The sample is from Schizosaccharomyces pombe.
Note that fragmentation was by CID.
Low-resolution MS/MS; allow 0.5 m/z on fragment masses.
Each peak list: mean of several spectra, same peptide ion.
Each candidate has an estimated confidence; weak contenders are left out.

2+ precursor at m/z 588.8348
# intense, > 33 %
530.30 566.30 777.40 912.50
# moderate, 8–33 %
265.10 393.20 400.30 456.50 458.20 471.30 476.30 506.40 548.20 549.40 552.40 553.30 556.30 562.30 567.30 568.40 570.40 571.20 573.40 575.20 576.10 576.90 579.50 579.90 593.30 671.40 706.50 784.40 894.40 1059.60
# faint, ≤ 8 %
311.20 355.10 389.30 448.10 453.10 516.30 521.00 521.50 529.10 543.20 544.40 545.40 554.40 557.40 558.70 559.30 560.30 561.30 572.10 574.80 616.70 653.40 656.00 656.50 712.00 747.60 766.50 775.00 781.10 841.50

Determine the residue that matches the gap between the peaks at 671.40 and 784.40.
Difference 113.00, in line with leucine or isoleucine (L/I) (residue mass 113.08).

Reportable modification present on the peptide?
Negative.

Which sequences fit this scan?
TQGIALSLGAFV
ID confidence: very strong, 99%
Alternatives: none found

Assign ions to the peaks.
265.10 y2
393.20 y4
400.30 b4
471.30 b5
506.40 y5
566.30 b6-H2O
579.90 prec-H2O++
593.30 y6
653.40 b7-H2O
671.40 b7
706.50 y7
766.50 b8-H2O
777.40 y8
784.40 b8
841.50 b9
894.40 b10-H2O
912.50 b10
1059.60 b11

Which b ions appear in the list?
b4, b5, b7, b8, b9, b10 and b11.

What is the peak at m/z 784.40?
The peak at m/z 784.40 is b8: the first 8 residues (TQGIALSL), charge 1+.

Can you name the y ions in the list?
y2, y4, y5, y6, y7 and y8.